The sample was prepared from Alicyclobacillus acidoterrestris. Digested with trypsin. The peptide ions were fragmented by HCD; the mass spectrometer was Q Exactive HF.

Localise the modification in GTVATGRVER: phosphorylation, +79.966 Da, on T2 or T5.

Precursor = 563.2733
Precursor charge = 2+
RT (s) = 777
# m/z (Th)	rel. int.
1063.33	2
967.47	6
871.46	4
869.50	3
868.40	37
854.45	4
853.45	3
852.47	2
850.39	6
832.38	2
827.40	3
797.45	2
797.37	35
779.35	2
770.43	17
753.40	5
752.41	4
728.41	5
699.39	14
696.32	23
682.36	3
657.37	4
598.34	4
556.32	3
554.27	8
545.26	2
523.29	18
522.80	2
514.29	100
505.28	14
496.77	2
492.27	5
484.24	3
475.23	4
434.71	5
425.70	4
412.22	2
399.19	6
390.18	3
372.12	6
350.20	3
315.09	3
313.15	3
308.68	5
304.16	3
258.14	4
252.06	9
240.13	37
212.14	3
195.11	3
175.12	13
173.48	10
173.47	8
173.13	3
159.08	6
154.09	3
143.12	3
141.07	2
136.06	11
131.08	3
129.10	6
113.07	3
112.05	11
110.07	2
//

Modification at T5 explains y6 2+ at 399.19, y6 at 797.37 and y7 at 868.40; modification at T2 does not. So it is T5: GTVAT[+79.9663]GRVER.

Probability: 99%
Matched peaks: precursor-H3PO4 2+ at 514.29, y7 at 868.40, b3-H2O at 240.13, y6 at 797.37, y7-H3PO4 at 770.43, y6-H3PO4 at 699.39, y1 at 175.12, precursor-H2O 2+ at 554.27, y6 2+ at 399.19, y7-H2O at 850.39, b2 at 159.08, y8 at 967.47, y5 2+ at 308.68, y7 2+ at 434.71, y7-H2O 2+ at 425.70, y5-H2O at 598.34, y8-H2O 2+ at 475.23, b3 at 258.14, a2 at 131.08, y6-H2O 2+ at 390.18, y8 2+ at 484.24, y6-H3PO4 2+ at 350.20, y2 at 304.16, y8-H3PO4 at 869.50, b9-H3PO4 at 853.45, y6-H2O at 779.35, b2-H2O at 141.07, b5-H3PO4 at 412.22